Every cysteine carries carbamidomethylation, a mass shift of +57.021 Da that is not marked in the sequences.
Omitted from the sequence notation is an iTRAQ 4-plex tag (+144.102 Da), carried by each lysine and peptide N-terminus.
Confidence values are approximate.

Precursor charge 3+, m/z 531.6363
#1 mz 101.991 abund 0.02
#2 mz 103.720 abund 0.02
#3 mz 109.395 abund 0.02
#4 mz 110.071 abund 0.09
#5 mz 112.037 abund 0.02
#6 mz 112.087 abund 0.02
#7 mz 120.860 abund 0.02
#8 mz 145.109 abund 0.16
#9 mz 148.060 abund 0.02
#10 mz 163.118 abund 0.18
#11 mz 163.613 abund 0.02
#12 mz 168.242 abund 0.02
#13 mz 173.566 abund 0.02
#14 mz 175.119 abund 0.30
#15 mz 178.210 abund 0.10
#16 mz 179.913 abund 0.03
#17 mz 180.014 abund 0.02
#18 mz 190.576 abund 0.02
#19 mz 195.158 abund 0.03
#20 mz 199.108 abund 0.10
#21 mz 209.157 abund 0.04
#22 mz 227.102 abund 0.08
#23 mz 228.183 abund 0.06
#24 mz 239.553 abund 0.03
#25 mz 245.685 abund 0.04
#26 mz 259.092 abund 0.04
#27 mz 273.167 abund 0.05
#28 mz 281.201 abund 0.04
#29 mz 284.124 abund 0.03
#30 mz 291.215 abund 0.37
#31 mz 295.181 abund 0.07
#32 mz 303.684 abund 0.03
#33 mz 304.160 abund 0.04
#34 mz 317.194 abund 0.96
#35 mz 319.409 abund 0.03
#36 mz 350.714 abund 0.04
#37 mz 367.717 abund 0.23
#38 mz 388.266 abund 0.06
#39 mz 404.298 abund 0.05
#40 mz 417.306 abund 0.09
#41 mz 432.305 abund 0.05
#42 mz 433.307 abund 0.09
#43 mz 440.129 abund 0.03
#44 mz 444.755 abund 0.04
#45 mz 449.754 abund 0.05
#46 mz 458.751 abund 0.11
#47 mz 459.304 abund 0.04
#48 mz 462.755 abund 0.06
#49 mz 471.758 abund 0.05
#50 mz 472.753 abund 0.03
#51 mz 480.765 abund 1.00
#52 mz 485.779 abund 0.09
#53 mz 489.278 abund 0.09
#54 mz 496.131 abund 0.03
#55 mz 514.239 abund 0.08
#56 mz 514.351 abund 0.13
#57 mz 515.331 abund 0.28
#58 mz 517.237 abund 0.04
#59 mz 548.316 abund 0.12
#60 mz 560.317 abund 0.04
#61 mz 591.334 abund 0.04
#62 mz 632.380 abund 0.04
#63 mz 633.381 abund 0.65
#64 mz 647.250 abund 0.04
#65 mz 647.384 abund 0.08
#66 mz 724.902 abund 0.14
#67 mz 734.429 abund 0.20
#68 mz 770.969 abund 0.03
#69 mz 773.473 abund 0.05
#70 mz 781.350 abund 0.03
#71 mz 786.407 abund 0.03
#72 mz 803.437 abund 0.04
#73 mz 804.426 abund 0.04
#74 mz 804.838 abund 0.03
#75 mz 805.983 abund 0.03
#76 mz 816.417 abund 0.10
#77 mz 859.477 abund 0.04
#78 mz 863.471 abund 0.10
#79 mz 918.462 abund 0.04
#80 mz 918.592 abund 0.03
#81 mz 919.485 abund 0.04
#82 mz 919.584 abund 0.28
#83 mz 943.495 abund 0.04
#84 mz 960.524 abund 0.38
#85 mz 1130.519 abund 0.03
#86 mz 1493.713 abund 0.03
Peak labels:
- immonium R-NH3, 112.087
- intact tag, 145.109
- y1, 175.119
- int. PE-CO, 199.108
- b1 2+, 209.157
- int. PE, 227.102
- y2, 304.160
- b3 2+, 317.194
- y5 2+, 367.717
- b1, 417.306
- b6-H2O 2+, 471.758
- b6 2+, 480.765
- int. ETGK, 560.317
- b3, 633.381
- y5, 734.429
- int. PETGKE, 786.407
- b5, 859.477
- y6, 863.471
- b6-NH3, 943.495
- b6, 960.524
Ranked matches: {"KTDPETGKER": "almost certain, 99%"}
Molecular formula: C59[13C]9H117N18[15N]3O22 | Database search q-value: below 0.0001 | Protein: Glycerol-3-phosphate dehydrogenase, mitochondrial (Gpd2, Q64521) | Residues: 255-264 | Species: Mus musculus | Measured neutral mass: 1591.887 Da

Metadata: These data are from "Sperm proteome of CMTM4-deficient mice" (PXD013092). Derived from Mus musculus. The sample: material: sperm; itraq mix: Cmtm4 knockout and wild type. For digestion, trypsin was used. Spectra from Q Exactive.